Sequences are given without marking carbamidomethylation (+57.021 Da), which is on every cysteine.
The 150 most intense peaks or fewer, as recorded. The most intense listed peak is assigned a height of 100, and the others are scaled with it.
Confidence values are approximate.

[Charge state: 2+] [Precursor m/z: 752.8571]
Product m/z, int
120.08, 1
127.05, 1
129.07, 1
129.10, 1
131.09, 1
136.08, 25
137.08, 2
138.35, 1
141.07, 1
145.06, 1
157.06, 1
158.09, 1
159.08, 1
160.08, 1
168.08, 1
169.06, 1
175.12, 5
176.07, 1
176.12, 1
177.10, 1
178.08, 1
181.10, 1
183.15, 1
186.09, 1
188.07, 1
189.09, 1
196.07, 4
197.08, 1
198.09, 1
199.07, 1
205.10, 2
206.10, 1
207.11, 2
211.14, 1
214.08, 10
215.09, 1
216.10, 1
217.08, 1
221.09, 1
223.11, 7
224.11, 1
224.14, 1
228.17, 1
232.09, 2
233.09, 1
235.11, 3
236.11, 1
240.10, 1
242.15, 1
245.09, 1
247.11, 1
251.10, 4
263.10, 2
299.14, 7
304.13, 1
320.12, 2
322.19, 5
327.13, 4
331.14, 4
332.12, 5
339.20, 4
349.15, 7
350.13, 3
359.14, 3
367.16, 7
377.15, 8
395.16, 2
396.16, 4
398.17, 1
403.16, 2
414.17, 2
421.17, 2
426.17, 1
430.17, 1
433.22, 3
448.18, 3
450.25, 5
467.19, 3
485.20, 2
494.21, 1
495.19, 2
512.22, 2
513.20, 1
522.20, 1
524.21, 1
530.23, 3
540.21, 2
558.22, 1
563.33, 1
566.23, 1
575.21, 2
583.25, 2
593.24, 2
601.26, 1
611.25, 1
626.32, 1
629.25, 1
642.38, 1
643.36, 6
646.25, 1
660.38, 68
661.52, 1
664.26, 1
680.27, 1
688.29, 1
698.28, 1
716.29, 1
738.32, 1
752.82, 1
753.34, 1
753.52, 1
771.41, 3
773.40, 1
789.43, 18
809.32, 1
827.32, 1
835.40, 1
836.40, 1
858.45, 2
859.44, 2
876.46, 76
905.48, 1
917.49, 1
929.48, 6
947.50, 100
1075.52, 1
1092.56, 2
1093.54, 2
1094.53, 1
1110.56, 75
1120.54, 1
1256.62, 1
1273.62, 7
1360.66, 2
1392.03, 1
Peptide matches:
* GSSYYASEPIQFR (0.99)
PTMs: none | Calculated mass: 1503.6994 Da | Cleavages seen: 11 of 12 | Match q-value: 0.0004 | Taxon: Spodoptera frugiperda | Precursor neutral mass: 1503.700 Da | Termini: one end was not made by the enzyme
What each peak is: 120.08: imm. F, 127.05: b2-H2O, 136.08: imm. Y, 137.08: imm. Y M+1, 141.07: int(AS-H2O), 145.06: b2, 158.09: y1-NH3, 159.08: int(AS), 175.12: y1, 176.12: y1 M+1, 183.15: int(PI-CO), 189.09: int(SE-CO), 199.07: int(SE-H2O), 207.11: int(YA-CO), 211.14: int(PI), 214.08: b3-H2O, 215.09: b3-H2O M+1, 217.08: int(SE), 223.11: int(SY-CO), 224.11: int(SY-CO) M+1, 232.09: b3, 233.09: int(SY-H2O), 235.11: int(YA), 236.11: int(YA) M+1, 242.15: int(IQ), 251.10: int(SY), 299.14: int(YY-CO), 322.19: y2, 327.13: int(YY), 339.20: int(PIQ), 367.16: a4, 377.15: b4-H2O, 395.16: b4, 396.16: int(SYY-H2O), 398.17: int(YYA), 414.17: int(SYY), 433.22: y3-NH3, 450.25: y3, 485.20: int(SYYA), 530.23: a5, 540.21: b5-H2O, 558.22: b5, 563.33: y4, 601.26: a6, 611.25: b6-H2O, 629.25: b6, 643.36: y5-NH3, 660.38: y5, 688.29: a7, 698.28: b7-H2O, 716.29: b7, 771.41: y6-H2O, 789.43: y6, 827.32: b8-H2O, 858.45: y7-H2O, 859.44: y7-NH3, 876.46: y7, 929.48: y8-H2O, 947.50: y8, 1092.56: y9-H2O, 1093.54: y9-NH3, 1110.56: y9, 1273.62: y10, 1360.66: y11

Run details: Organisms in this study: Spodoptera frugiperda and Trichoplusia ni. Experimental condition: strain: High Five; material: cells; extract: tryptic peptides, high pH reversed-phase prefractionated; method: MaxQuant Andromeda peak list, HCD FTMS. Proteolysis was carried out with trypsin. The peak lists were processed by MaxQuant, which moves fragments of known charge to their 1+ m/z.